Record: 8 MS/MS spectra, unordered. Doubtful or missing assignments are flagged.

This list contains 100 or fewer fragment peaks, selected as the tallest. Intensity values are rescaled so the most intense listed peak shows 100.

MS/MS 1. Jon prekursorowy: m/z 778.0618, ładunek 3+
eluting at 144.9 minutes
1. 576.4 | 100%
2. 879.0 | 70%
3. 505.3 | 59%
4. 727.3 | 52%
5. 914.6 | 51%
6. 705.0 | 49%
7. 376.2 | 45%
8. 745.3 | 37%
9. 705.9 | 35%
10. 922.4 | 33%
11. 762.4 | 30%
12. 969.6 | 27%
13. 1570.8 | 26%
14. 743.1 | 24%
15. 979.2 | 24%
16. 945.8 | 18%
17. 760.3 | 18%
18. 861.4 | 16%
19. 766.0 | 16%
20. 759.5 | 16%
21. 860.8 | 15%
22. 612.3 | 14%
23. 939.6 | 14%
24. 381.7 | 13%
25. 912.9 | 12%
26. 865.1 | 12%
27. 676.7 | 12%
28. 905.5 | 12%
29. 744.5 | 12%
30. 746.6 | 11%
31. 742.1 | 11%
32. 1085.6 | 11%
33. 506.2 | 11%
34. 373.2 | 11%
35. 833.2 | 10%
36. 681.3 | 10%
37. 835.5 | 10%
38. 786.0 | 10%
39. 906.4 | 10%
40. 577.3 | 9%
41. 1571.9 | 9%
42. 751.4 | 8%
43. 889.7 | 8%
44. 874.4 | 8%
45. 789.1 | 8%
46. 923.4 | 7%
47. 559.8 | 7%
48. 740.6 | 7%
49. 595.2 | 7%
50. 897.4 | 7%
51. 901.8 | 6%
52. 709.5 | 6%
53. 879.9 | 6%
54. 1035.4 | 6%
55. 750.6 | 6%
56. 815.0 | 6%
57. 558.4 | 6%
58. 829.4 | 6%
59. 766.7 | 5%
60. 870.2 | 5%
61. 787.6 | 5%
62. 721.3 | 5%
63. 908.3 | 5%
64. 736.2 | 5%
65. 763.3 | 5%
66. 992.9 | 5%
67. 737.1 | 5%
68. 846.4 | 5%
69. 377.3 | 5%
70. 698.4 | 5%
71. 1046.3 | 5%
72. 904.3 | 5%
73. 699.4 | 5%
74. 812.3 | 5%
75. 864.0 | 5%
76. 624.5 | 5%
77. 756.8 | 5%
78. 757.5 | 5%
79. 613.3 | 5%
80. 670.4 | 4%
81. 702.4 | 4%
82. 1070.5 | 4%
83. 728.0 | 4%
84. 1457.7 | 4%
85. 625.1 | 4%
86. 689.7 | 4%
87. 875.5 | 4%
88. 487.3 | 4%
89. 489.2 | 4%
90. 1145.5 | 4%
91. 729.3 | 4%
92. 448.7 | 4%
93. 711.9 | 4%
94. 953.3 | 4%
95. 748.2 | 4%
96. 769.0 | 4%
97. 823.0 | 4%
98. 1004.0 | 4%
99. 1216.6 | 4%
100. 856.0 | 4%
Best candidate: VINDGLFYYEQDLWAEK[+229.1629] 0.99
Mass error: +0.4 ppm
Protein match: La-related protein 1 (LARP1, Q6PKG0)
Residues: 678-694
Peaks accounted for: [(376.2, "y1"), (505.3, "y2"), (576.4, "y3"), (762.4, "y4"), (381.7, "y4 2+"), (559.8, "y7 2+"), (624.5, "y8 2+"), (861.4, "y11 2+"), (945.8, "y13 2+"), (612.3, "b6"), (759.5, "b7"), (922.4, "b8"), (1085.6, "b9"), (1457.7, "b12"), (729.3, "b12 2+"), (1570.8, "b13"), (786.0, "b13 2+"), (879.0, "b14 2+"), (914.6, "b15 2+"), (979.2, "b16 2+"), (487.3, "y2-H2O"), (558.4, "y3-H2O"), (744.5, "y4-H2O"), (377.3, "y1 M+1"), (506.2, "y2 M+1"), (577.3, "y3 M+1"), (613.3, "b6 M+1"), (763.3, "y4 M+1"), (923.4, "b8 M+1"), (1571.9, "b13 M+1")]

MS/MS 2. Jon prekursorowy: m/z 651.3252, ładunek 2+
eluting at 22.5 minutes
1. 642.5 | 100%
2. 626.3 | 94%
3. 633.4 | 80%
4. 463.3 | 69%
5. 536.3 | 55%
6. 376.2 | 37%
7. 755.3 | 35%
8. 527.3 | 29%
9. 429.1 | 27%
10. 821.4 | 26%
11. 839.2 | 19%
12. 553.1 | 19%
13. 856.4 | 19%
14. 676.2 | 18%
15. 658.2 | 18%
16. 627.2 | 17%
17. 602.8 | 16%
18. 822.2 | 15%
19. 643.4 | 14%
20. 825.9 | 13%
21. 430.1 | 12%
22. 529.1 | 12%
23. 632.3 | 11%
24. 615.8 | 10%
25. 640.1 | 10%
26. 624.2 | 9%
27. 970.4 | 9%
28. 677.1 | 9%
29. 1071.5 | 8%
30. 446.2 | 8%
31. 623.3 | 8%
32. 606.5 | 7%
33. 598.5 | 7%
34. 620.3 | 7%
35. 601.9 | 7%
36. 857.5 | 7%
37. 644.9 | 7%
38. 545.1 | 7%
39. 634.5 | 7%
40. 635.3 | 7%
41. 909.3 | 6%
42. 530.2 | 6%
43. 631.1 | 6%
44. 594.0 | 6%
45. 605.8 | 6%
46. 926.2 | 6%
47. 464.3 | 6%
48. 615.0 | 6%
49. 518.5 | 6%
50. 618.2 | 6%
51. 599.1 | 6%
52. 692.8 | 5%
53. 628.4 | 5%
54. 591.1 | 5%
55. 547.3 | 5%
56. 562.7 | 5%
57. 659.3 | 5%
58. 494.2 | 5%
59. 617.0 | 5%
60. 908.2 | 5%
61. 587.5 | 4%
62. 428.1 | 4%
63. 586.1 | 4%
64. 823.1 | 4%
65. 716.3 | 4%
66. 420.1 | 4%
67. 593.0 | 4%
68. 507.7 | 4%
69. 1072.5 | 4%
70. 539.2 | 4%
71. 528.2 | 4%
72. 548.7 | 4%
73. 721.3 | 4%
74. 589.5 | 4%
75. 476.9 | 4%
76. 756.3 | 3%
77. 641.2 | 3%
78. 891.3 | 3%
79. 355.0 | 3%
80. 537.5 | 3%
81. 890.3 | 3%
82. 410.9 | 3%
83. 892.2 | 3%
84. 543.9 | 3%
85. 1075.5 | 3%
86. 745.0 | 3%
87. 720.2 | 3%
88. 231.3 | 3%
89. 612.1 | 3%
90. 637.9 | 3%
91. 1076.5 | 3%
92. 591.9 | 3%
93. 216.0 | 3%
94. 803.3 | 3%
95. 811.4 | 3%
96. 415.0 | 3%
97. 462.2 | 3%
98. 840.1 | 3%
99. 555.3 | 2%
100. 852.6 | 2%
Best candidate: TETNTEYSK[+229.1629] 0.99
Mass error: +0.7 ppm
Protein match: Telomere-associated protein RIF1 (RIF1, Q5UIP0)
Residues: 2085-2093
Peaks accounted for: [(376.2, "y1"), (463.3, "y2"), (626.3, "y3"), (755.3, "y4"), (856.4, "y5"), (970.4, "y6"), (1071.5, "y7"), (536.3, "y7 2+"), (547.3, "b5"), (676.2, "b6"), (839.2, "b7"), (926.2, "b8"), (527.3, "y7-H2O 2+"), (428.1, "b4-H2O"), (429.1, "b4-NH3"), (529.1, "b5-H2O"), (658.2, "b6-H2O"), (821.4, "b7-H2O"), (909.3, "b8-NH3"), (642.5, "parent-H2O 2+"), (464.3, "y2 M+1"), (627.2, "y3 M+1"), (677.1, "b6 M+1"), (756.3, "y4 M+1"), (822.2, "b7-H2O M+1"), (840.1, "b7 M+1"), (857.5, "y5 M+1"), (1072.5, "y7 M+1")]

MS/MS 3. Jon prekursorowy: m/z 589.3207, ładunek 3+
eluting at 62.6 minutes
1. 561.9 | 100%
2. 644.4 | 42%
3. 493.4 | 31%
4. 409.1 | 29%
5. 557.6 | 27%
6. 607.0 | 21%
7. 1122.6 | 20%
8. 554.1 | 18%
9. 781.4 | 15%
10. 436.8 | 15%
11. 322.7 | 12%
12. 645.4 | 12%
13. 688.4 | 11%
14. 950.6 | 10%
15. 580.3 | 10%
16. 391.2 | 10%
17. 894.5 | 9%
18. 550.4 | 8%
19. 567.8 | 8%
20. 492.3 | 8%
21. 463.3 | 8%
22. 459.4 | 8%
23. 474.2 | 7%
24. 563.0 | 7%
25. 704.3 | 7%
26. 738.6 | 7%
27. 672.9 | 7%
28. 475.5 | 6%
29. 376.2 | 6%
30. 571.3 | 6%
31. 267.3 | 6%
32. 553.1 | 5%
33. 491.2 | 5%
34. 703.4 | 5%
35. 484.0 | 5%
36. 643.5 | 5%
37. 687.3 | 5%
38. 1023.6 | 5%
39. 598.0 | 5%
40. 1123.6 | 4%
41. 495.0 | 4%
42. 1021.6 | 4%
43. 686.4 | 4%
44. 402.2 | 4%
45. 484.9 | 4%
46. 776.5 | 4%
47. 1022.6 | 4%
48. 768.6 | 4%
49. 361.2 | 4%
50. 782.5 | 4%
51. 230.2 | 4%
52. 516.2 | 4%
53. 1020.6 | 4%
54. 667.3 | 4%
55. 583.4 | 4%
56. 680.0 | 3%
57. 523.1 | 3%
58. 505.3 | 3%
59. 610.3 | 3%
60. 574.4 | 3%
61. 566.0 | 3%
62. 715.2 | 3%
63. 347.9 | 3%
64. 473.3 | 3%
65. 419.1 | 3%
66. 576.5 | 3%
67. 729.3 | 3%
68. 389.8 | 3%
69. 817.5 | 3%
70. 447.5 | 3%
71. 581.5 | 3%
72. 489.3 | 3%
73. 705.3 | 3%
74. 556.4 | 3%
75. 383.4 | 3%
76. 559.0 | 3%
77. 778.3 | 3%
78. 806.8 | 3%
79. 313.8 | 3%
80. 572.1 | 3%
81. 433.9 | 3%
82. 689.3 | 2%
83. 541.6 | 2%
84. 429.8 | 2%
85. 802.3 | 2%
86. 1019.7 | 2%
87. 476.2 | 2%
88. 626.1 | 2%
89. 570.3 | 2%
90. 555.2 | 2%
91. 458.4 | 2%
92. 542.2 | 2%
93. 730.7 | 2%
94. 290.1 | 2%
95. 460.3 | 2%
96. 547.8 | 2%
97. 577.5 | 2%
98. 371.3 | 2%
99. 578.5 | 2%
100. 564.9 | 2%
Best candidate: K[+229.1629]TGQPMINLYTDR 0.98
Mass error: +0.4 ppm
Protein match: RNA-binding protein FUS (FUS, P35637)
Residues: 316-328
Peaks accounted for: [(290.1, "y2"), (391.2, "y3"), (554.1, "y4"), (667.3, "y5"), (781.4, "y6"), (894.5, "y7"), (1122.6, "y9"), (561.9, "y9 2+"), (459.4, "b2"), (644.4, "b4"), (322.7, "b4 2+"), (436.8, "b6 2+"), (493.4, "b7 2+"), (550.4, "b8 2+"), (607.0, "b9 2+"), (688.4, "b10 2+"), (460.3, "b2 M+1"), (555.2, "y4 M+1"), (645.4, "b4 M+1"), (782.5, "y6 M+1"), (1123.6, "y9 M+1")]

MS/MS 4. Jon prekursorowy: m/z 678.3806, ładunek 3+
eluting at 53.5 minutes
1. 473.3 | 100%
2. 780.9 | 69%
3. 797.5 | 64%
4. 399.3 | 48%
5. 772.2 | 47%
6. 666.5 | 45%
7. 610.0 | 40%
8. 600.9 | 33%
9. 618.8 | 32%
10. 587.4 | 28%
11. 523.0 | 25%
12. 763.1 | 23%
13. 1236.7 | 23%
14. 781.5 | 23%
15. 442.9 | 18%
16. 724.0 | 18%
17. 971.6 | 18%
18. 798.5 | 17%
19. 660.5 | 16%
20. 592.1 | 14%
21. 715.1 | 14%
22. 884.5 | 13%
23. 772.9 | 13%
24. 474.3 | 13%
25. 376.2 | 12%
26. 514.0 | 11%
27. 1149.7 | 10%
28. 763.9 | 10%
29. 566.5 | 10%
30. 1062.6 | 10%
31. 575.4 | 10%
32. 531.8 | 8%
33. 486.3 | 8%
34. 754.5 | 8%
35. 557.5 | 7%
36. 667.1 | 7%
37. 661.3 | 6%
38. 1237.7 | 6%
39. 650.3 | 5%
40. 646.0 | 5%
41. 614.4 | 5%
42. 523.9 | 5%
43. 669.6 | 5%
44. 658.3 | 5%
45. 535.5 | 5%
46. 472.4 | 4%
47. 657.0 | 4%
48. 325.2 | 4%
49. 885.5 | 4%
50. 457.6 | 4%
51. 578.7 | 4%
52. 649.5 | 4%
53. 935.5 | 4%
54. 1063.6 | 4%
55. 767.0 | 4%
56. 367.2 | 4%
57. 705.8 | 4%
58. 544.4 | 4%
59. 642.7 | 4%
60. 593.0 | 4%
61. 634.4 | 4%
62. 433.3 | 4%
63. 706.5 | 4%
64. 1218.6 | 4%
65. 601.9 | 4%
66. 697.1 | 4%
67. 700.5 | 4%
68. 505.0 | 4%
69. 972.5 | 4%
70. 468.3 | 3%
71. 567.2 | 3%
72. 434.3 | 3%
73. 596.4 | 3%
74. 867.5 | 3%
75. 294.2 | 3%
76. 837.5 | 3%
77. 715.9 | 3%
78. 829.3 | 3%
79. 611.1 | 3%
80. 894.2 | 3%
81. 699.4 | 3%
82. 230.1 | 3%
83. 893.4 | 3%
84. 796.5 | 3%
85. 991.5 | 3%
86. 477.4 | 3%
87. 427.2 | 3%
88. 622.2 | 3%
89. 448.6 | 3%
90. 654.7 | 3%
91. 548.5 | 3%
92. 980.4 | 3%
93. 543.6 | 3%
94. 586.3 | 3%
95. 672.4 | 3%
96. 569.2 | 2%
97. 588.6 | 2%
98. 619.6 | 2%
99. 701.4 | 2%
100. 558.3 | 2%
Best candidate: SK[+229.1629]TDNSSLSSPLNPK[+229.1629] 0.99
Mass error: -0.3 ppm
Protein match: Tyrosine-protein kinase BAZ1B (BAZ1B, Q9UIG0)
Residues: 321-335
Peaks accounted for: [(376.2, "y1"), (473.3, "y2"), (587.4, "y3"), (700.5, "y4"), (797.5, "y5"), (399.3, "y5 2+"), (884.5, "y6"), (442.9, "y6 2+"), (971.6, "y7"), (486.3, "y7 2+"), (586.3, "y9 2+"), (1062.6, "b8"), (531.8, "b8 2+"), (1149.7, "b9"), (575.4, "b9 2+"), (1236.7, "b10"), (618.8, "b10 2+"), (724.0, "b12 2+"), (780.9, "b13 2+"), (867.5, "y6-NH3"), (523.0, "b8-H2O 2+"), (566.5, "b9-H2O 2+"), (1218.6, "b10-H2O"), (610.0, "b10-H2O 2+"), (715.1, "b12-H2O 2+"), (772.2, "b13-H2O 2+"), (474.3, "y2 M+1"), (588.6, "y3 M+1"), (798.5, "y5 M+1"), (885.5, "y6 M+1"), (972.5, "y7 M+1"), (1063.6, "b8 M+1"), (1237.7, "b10 M+1")]

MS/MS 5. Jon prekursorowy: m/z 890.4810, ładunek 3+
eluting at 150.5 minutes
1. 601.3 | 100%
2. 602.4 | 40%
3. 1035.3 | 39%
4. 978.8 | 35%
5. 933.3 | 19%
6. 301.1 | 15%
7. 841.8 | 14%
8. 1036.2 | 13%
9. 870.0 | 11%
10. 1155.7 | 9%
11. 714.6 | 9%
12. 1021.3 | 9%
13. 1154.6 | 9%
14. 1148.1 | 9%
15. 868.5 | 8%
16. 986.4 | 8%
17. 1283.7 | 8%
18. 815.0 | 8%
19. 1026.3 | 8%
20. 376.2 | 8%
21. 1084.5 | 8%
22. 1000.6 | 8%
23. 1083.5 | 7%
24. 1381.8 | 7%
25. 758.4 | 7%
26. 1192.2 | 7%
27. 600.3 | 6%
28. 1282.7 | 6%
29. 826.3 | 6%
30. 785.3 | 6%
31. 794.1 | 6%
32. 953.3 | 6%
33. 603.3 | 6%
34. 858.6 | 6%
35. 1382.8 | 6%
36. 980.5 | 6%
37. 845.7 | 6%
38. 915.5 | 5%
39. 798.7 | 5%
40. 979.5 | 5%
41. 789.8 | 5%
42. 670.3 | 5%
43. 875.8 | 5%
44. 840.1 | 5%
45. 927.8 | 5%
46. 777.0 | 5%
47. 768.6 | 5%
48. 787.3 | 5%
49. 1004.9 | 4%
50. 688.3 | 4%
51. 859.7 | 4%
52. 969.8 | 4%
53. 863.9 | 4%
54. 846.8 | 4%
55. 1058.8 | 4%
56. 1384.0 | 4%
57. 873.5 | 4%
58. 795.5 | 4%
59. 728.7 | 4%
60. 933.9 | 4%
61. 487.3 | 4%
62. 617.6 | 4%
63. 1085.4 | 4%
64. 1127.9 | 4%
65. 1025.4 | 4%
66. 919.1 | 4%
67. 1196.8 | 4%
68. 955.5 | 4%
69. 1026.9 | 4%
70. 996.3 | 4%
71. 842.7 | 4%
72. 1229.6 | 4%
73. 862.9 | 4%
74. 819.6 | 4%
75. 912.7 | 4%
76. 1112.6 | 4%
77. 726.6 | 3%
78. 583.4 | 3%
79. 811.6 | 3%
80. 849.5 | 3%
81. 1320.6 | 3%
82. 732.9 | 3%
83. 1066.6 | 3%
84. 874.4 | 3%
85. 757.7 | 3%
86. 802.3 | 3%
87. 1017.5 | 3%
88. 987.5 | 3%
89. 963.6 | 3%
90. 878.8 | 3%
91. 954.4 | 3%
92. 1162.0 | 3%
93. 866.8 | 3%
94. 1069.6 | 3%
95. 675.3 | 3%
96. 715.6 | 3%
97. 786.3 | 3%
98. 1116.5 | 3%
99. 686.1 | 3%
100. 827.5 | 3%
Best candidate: IQEIIEDLEAQVTLEC[+57.0215]AIPQK[+229.1629] 0.99
Mass error: +0.6 ppm
Protein match: Vigilin (HDLBP, Q00341)
Residues: 863-883
Peaks accounted for: [(601.3, "y3"), (301.1, "y3 2+"), (714.6, "y4"), (1154.6, "b10"), (1282.7, "b11"), (1381.8, "b12"), (978.8, "b17 2+"), (1035.3, "b18 2+"), (1148.1, "b20 2+"), (602.4, "y3 M+1"), (715.6, "y4 M+1"), (1382.8, "b12 M+1")]

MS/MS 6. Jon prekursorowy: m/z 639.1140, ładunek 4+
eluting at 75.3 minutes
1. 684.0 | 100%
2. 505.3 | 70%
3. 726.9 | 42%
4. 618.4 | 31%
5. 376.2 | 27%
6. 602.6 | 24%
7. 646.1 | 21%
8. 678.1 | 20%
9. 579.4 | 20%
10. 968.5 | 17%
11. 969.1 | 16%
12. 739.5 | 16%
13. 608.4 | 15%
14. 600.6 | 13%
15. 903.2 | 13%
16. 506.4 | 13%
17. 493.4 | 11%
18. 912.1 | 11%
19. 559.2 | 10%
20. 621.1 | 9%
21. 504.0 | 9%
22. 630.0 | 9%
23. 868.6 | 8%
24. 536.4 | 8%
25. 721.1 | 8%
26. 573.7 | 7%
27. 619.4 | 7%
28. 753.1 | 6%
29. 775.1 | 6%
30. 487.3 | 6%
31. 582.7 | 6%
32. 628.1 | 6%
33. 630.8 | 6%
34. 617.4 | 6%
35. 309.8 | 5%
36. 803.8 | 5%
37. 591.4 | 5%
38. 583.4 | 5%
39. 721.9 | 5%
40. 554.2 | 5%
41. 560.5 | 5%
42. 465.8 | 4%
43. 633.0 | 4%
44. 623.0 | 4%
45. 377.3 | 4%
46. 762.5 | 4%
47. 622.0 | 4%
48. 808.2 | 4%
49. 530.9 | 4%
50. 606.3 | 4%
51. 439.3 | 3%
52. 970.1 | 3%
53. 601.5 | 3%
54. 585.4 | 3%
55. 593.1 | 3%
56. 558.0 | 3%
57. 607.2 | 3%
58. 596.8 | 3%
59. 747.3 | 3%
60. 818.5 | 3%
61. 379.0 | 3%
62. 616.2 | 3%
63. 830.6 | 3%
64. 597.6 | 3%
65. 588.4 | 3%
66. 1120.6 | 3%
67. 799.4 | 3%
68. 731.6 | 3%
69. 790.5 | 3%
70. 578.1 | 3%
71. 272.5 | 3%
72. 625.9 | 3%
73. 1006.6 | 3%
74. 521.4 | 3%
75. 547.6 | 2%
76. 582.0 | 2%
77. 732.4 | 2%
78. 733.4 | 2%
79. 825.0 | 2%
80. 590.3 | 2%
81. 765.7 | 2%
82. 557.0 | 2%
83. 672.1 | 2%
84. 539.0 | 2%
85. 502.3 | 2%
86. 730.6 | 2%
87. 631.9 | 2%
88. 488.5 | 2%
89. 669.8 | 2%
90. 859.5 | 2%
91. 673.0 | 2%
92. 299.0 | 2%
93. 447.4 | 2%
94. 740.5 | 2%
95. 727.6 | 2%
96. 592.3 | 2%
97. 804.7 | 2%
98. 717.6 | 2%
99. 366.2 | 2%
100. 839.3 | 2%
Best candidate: [+229.1629]-KLNYEENK[+229.1629]EESLLEK[+229.1629] 0.50; or K[+229.1629]LNYEENK[+229.1629]EESLLEK[+229.1629] 0.45
The doubt is over which residue is modified.
Protein match: Structural maintenance of chromosomes protein 2 (SMC2, O95347)
Residues: 467-481
Peaks accounted for (top candidate): [(376.2, "y1"), (505.3, "y2"), (618.4, "y3"), (818.5, "y5"), (585.4, "b3"), (1006.6, "b6"), (504.0, "b6 2+"), (1120.6, "b7"), (739.5, "b8 2+"), (493.4, "b8 3+"), (868.6, "b10 2+"), (579.4, "b10 3+"), (912.1, "b11 2+"), (608.4, "b11 3+"), (968.5, "b12 2+"), (646.1, "b12 3+"), (684.0, "b13 3+"), (726.9, "b14 3+"), (903.2, "b11-H2O 2+ or y11 2+"), (377.3, "y1 M+1"), (506.4, "y2 M+1"), (619.4, "y3 M+1")]

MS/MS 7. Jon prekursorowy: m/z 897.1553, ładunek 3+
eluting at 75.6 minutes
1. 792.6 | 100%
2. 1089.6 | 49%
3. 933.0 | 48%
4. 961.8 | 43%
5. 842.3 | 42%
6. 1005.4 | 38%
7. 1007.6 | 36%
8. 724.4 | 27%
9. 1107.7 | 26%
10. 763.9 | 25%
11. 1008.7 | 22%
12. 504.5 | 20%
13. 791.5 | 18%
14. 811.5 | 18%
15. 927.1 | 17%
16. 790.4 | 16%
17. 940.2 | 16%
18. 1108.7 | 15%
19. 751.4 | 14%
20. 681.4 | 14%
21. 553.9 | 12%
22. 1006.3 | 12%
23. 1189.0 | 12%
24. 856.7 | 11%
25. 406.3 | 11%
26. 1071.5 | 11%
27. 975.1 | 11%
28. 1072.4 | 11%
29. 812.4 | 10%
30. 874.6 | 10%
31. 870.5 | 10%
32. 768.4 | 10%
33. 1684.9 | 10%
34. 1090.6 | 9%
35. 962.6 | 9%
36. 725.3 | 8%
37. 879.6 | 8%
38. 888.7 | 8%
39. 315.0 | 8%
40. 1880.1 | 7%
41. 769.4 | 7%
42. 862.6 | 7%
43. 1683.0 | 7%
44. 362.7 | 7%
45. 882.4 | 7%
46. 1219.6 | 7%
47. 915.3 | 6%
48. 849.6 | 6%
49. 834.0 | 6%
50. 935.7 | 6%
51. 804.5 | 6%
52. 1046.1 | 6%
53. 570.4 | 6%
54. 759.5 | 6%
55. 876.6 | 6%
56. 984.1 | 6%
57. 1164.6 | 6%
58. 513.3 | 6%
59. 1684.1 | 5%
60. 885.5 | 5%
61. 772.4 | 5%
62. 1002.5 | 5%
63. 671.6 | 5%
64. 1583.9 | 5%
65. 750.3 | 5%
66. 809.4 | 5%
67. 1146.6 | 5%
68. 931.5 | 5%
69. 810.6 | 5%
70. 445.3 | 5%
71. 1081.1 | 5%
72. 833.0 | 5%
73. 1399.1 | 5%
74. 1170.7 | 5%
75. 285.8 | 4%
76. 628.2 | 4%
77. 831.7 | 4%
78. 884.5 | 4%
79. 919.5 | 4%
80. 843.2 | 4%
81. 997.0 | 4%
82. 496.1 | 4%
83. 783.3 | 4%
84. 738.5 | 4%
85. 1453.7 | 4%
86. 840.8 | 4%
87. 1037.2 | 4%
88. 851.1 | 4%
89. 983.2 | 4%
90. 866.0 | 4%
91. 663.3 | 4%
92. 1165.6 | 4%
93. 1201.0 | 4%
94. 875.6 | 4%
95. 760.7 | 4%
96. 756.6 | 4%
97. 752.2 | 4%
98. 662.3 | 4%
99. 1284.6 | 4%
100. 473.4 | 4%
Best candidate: NLSPTPASPNQGPPPQVPVSPGPPK[+229.1629] 0.99
Mass error: +0.1 ppm
Protein match: Endoplasmic reticulum junction formation protein lunapark (LNPK, Q9C0E8)
Residues: 175-199
Peaks accounted for: [(473.4, "y2"), (570.4, "y3"), (285.8, "y3 2+"), (724.4, "y5"), (811.5, "y6"), (406.3, "y6 2+"), (1007.6, "y8"), (504.5, "y8 2+"), (553.9, "y9 2+"), (763.9, "y13 2+"), (961.8, "y17 2+"), (1005.4, "y18 2+"), (1089.6, "y20 2+"), (315.0, "b3"), (513.3, "b5"), (681.4, "b7"), (768.4, "b8"), (1107.7, "b11"), (1164.6, "b12"), (1583.9, "b16"), (792.6, "b16 2+"), (1683.0, "b17"), (842.3, "b17 2+"), (940.2, "b19 2+"), (663.3, "b7-H2O"), (750.3, "b8-H2O"), (751.4, "b8-NH3"), (833.0, "b17-H2O 2+"), (725.3, "y5 M+1"), (812.4, "y6 M+1"), (1008.7, "y8 M+1"), (1108.7, "b11 M+1"), (1165.6, "b12 M+1"), (1684.1, "b17 M+1")]

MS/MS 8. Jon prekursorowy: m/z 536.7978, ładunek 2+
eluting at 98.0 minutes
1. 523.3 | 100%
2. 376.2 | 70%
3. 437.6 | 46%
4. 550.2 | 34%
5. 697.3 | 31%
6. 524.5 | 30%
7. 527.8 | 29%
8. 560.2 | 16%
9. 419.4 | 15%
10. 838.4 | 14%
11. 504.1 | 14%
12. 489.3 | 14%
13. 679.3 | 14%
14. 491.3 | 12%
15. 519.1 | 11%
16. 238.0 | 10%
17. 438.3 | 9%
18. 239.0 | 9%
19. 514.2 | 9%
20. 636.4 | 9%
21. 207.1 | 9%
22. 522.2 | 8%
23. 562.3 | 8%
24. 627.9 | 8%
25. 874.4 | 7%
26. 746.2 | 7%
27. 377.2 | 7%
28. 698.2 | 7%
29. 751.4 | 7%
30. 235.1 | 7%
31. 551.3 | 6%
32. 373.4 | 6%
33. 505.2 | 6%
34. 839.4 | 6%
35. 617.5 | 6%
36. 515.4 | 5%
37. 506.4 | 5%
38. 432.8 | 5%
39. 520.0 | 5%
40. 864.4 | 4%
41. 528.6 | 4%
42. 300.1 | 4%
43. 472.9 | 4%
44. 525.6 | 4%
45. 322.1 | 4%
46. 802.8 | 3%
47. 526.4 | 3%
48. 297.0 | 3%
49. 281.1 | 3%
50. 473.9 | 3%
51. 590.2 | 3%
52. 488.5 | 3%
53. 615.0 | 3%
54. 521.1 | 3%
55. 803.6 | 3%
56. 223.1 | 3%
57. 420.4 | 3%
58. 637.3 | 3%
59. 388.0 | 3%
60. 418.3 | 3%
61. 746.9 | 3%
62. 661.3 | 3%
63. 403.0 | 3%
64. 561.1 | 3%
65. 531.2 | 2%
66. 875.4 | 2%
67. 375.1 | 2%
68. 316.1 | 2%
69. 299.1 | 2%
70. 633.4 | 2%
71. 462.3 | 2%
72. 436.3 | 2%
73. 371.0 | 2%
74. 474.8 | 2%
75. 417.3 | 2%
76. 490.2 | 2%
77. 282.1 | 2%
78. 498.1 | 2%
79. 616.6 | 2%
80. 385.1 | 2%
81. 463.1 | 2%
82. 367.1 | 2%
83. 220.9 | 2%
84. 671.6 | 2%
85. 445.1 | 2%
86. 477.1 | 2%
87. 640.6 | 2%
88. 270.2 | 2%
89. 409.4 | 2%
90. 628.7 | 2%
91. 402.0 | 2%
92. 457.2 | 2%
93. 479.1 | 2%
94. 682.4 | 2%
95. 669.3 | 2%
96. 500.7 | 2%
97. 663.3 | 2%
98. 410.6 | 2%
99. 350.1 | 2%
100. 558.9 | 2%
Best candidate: SFSDLFK[+229.1629] 0.90
Mass error: +0.6 ppm
Protein match: Transforming acidic coiled-coil-containing protein 3 (TACC3, Q9Y6A5)
Residues: 721-727
Peaks accounted for: [(376.2, "y1"), (523.3, "y2"), (636.4, "y3"), (751.4, "y4"), (838.4, "y5"), (235.1, "b2"), (322.1, "b3"), (550.2, "b5"), (697.3, "b6"), (679.3, "b6-H2O"), (207.1, "a2"), (522.2, "a5"), (527.8, "parent-H2O 2+"), (377.2, "y1 M+1"), (524.5, "y2 M+1"), (551.3, "b5 M+1"), (637.3, "y3 M+1"), (698.2, "b6 M+1"), (839.4, "y5 M+1")]

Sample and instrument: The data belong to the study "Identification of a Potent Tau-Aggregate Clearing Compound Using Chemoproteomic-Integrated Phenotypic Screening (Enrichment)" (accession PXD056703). Derived from Homo sapiens. Experimental condition: strain: SH-SY5Y; material: cell lysate; extract: streptavidin enrichment of probe-labelled proteins. The peptides come from proteins digested with trypsin. Run on Orbitrap Fusion Lumos, fragmented with CID. Expect fragment mass errors of up to 0.5 m/z.